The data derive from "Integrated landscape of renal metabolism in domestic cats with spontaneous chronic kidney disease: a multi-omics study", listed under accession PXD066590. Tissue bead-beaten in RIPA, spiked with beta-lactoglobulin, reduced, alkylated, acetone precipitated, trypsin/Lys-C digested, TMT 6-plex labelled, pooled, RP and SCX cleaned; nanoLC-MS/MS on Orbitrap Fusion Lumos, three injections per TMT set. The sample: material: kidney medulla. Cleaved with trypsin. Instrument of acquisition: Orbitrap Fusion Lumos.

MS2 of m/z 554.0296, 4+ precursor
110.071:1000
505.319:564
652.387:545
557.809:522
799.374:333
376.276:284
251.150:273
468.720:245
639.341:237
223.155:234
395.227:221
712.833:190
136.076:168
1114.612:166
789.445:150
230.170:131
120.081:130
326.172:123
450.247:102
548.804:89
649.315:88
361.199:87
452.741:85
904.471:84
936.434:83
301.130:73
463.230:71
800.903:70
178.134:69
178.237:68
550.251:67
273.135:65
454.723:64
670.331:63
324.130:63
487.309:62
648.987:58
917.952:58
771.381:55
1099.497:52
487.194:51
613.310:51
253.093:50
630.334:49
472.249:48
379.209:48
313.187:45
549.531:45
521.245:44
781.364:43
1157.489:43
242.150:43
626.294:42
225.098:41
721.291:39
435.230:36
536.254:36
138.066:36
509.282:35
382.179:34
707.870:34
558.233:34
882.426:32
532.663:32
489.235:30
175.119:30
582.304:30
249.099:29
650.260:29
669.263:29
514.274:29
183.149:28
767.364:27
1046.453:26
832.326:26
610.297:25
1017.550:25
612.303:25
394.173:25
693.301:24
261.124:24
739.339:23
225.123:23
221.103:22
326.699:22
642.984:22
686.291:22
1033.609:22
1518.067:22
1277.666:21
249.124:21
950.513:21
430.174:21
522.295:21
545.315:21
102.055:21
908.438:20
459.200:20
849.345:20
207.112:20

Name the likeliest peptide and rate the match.
1. HLQAYGEHYPLDHFEK[+229.1629] | 99%

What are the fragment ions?
376.276 [y1 +K[+229.1629]], 505.319 [y2 +E], 652.387 [y3 +F], 326.699 [y3^2], 789.445 [y4 +H], 395.227 [y4^2], 904.471 [y5 +D], 452.741 [y5^2], 1017.550 [y6 +L], 509.282 [y6^2], 1114.612 [y7 +P], 557.809 [y7^2], 1277.666 [y8 +Y], 639.341 [y8^2], 707.870 [y9^2 +H], 472.249 [y9^3], 800.903 [y11^2 +GE], 882.426 [y12^2 +Y], 917.952 [y13^2 +A], 612.303 [y13^3], 251.150 [b2 +HL], 379.209 [b3 +Q], 450.247 [b4 +A], 613.310 [b5 +Y], 670.331 [b6 +G], 799.374 [b7 +E], 936.434 [b8 +H], 468.720 [b8^2], 1099.497 [b9 +Y], 550.251 [b9^2], 712.833 [b12^2 +PLD], 781.364 [b13^2 +H], 521.245 [b13^3], 487.309 [y2-H2O], 548.804 [y7-H2O^2], 630.334 [y8-H2O^2], 361.199 [b3-H2O], 223.155 [a2], 771.381 [a7], 908.438 [a8], 549.531 [prec-H2O^4], 225.098 [int(DH-CO)], 242.150 [int(LQ)], 253.093 [int(DH)], 261.124 [int(YP)], 273.135 [int(HY-CO)], 301.130 [int(HY)], 313.187 [int(LQA)], 324.130 [int(GEH)], 326.172 [int(PLD)], 430.174 [int(EHY)], 463.230 [int(PLDH)], 487.194 [int(YGEH)], 489.235 [int(YPLD)], 610.297 [int(PLDHF)], 739.339 [int(PLDHFE)], 102.055 [imm. E], 110.071 [imm. H], 120.081 [imm. F], 136.076 [imm. Y], 230.170 [whole tag]

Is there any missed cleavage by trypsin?
The peptide contains none.

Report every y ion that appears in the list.
y1, y2, y3, y4, y5, y6, y7, y8, y9, y11, y12 and y13.

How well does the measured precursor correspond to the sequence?
Using the theoretical m/z of 554.0299, one obtains an error of -0.5 ppm.

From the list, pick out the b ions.
b2, b3, b4, b5, b6, b7, b8, b9, b12 and b13.